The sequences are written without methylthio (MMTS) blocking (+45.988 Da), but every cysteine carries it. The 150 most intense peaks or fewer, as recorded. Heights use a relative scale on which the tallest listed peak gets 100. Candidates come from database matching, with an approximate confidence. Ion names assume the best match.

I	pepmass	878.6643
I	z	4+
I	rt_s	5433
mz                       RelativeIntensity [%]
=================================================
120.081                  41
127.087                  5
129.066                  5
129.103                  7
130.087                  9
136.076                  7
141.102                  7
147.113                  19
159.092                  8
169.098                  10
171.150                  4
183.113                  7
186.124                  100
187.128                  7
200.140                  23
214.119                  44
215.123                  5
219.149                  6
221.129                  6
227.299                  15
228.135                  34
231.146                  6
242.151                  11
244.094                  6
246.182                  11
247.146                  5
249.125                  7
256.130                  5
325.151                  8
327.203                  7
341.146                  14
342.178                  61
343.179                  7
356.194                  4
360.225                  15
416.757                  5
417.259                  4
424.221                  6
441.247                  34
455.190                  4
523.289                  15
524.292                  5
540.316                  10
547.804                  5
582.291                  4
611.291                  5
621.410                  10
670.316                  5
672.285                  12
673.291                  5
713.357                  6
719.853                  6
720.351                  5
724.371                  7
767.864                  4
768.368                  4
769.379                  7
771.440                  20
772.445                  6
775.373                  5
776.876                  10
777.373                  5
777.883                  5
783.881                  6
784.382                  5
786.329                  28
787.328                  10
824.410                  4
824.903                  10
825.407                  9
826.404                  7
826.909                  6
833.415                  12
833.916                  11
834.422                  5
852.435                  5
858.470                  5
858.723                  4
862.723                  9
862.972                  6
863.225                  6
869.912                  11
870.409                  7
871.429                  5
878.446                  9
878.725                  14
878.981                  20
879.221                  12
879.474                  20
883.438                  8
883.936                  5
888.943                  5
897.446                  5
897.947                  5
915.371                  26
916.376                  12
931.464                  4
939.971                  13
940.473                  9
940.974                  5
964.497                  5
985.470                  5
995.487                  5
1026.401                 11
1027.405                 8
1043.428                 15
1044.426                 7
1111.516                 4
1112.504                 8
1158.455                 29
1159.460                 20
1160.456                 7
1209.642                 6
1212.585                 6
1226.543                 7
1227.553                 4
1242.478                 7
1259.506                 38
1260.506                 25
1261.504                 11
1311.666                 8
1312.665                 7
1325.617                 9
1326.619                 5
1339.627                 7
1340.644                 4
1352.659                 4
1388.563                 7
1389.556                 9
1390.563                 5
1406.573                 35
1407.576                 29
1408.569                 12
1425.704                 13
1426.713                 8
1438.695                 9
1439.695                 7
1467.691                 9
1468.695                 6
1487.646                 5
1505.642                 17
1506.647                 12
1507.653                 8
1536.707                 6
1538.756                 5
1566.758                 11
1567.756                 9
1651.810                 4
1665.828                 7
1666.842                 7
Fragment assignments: 147.113: y1; 246.182: y2; 360.225: y3; 523.289: y4; 672.285: y5; 786.329: y6; 915.371: y7; 1043.428: y8; 1158.455: y9; 1259.506: y10; 1406.573: y11; 1505.642: y12; 214.119: b2; 342.178: b3; 441.247: b4; 540.316: b5; 1311.666: b12; 1425.704: b13; 713.357: b13²⁺; 1651.810: b15; 939.971: b17²⁺; 129.103: y1-H2O; 130.087: y1-NH3; 1026.401: y8-NH3; 1242.478: y10-NH3; 1388.563: y11-H2O; 1389.556: y11-NH3; 1487.646: y12-H2O; 325.151: b3-NH3; 424.221: b4-NH3; 931.464: b17-NH3²⁺; 995.487: b18-NH3²⁺; 186.124: a2; 200.140: internal VQ-CO; 219.149: internal VF-CO; 221.129: internal FT-CO; 228.135: internal VQ; 242.151: internal LQ; 244.094: internal NE; 247.146: internal VF; 249.125: internal FT; 327.203: internal VQV; 341.146: internal NPE; 356.194: internal NLQ; 455.190: internal NPEN; 582.291: internal PENLQ; 120.081: immonium F; 136.076: immonium Y; 187.128: a2 iso1; 215.123: b2 iso1; 343.179: b3 iso1; 524.292: y4 iso1; 673.291: y5 iso1; 787.328: y6 iso1; 916.376: y7 iso1; 940.473: b17²⁺ iso1; 940.974: b17²⁺ iso2; 1027.405: y8-NH3 iso1; 1044.426: y8 iso1; 1159.460: y9 iso1; 1160.456: y9 iso2; 1260.506: y10 iso1; 1261.504: y10 iso2; 1312.665: b12 iso1; 1390.563: y11-NH3 iso1; 1407.576: y11 iso1; 1408.569: y11 iso2; 1426.713: b13 iso1; 1506.647: y12 iso1; 1507.653: y12 iso2
Peptide matches:
1. NVQVVDGSNELRNPENLQVFTDQENCYNVK | very high
Bonds covered: 20 of 29
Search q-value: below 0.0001
Residues the ladder does not order: N1-V2, D6-R12, P14-E15, N16-L17

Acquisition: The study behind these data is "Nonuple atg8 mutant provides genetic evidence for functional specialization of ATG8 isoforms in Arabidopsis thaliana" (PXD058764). Material from Arabidopsis thaliana was analysed. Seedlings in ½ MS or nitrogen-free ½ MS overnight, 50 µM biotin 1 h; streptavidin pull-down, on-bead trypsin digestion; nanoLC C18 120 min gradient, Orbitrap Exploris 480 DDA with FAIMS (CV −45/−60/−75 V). Enzymatic digestion was performed using trypsin. Mass spectrometer Orbitrap Exploris 480, fragmentation HCD.